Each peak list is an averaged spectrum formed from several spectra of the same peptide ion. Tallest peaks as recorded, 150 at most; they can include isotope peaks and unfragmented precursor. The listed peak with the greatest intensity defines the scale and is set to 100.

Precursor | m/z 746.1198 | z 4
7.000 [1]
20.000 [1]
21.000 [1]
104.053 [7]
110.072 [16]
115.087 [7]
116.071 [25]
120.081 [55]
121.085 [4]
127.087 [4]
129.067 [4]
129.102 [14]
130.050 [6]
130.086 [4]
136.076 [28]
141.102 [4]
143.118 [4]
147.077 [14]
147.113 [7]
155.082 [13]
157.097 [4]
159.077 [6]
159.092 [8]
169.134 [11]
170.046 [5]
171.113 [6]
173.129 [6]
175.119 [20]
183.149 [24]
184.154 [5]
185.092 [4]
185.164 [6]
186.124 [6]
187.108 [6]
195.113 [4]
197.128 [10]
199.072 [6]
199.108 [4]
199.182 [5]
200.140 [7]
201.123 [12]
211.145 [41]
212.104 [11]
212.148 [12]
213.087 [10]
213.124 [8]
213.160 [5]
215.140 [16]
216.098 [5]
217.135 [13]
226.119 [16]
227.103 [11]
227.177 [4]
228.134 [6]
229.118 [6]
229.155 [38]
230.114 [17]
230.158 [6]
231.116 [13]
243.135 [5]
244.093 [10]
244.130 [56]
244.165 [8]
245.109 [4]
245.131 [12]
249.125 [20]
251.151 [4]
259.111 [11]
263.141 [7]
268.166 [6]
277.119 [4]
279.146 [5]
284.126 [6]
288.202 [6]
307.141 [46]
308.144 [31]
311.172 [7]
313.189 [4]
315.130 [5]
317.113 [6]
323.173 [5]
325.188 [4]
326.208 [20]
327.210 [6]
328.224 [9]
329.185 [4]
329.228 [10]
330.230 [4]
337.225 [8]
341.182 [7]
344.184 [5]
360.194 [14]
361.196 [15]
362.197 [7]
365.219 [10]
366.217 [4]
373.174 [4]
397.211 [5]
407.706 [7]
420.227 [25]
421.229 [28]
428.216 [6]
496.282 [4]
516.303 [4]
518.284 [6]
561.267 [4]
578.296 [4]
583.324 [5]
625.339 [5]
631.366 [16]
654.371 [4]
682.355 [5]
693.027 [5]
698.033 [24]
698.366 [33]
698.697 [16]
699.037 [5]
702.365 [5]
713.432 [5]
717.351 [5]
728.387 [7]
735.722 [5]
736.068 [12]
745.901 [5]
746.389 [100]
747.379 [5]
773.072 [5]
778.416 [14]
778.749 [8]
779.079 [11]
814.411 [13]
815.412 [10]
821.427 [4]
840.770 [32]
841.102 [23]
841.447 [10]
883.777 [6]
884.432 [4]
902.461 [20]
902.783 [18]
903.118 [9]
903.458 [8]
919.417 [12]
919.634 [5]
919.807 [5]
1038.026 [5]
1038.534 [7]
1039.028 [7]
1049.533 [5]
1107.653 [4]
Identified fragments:
m/z 175.119: y1
m/z 516.303: y9(2+)
m/z 625.339: y11(2+)
m/z 698.033: y18(3+)
m/z 735.722: y19(3+)
m/z 778.416: y20(3+)
m/z 821.427: y21(3+)
m/z 902.461: y24(3+)
m/z 277.119: b2
m/z 344.184: y3-NH3
m/z 654.371: y6-NH3
m/z 682.355: y12-NH3(2+)
m/z 1038.026: y18-NH3(2+)
m/z 259.111: b2-H2O
m/z 249.125: a2
m/z 104.053: immonium M
m/z 120.081: immonium F
m/z 121.085: immonium F M+1
m/z 698.366: y18(3+) M+1
m/z 698.697: y18(3+) M+2
m/z 699.037: y18(3+) M+3
m/z 736.068: y19(3+) M+1
m/z 778.749: y20(3+) M+1
m/z 779.079: y20(3+) M+2
m/z 902.783: y24(3+) M+1
m/z 903.118: y24(3+) M+2
m/z 903.458: y24(3+) M+3
m/z 1038.534: y18-NH3(2+) M+1
m/z 1039.028: y18-NH3(2+) M+2
Proposed peptides:
- EFGEGEQLPSERELMAFFNVGRPSVR (confidence 60%)

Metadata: Sample organism: Escherichia coli. Ion dissociation was performed by HCD.